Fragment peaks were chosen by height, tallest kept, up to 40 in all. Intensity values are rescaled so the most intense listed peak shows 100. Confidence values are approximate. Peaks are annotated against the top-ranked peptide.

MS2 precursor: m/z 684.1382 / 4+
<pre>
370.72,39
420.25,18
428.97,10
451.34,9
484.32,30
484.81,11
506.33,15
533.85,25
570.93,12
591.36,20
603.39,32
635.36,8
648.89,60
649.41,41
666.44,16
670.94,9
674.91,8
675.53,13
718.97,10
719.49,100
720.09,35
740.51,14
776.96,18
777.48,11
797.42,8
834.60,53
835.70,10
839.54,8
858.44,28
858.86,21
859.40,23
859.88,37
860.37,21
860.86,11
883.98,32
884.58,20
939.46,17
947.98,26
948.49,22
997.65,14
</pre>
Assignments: 451.34: y1 +K(tmtpro) | 570.93: y5 2+ | 635.36: y6 2+ +E | 670.94: y7 2+ +A | 719.49: y8 2+ +P | 776.96: y9 2+ +D | 834.60: y10 2+ +D | 883.98: y11 2+ +V | 947.98: y12 2+ +Q | 997.65: y13 2+ +V | 603.39: b3 +(tmtpro)-NAL | 740.51: b4 +H | 370.72: b4 2+ | 839.54: b5 +V | 420.25: b5 2+ | 484.32: b6 2+ +Q | 533.85: b7 2+ +V | 591.36: b8 2+ +D | 648.89: b9 2+ +D | 797.42: b12 2+ +PAE
Peptide: (tmtpro)-NALHVQVDDPAEEGAK(tmtpro)K(tmtpro) (99%)
Modifications: a TMTpro tag on the N-terminus, a TMTpro tag on K16 and a TMTpro tag on K17; Matched intensity: 58%; Bonds covered: 11 of 16; Taxon: Streptomyces formicae; Measured neutral mass: 2732.524 Da; Residues the ladder does not order: N1-L3, E13-K16

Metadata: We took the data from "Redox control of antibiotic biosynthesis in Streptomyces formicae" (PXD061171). The sample was taken from Streptomyces formicae. The sample was digested using trypsin. Measured on Orbitrap Eclipse (CID). Fragment tolerance: 0.5 m/z.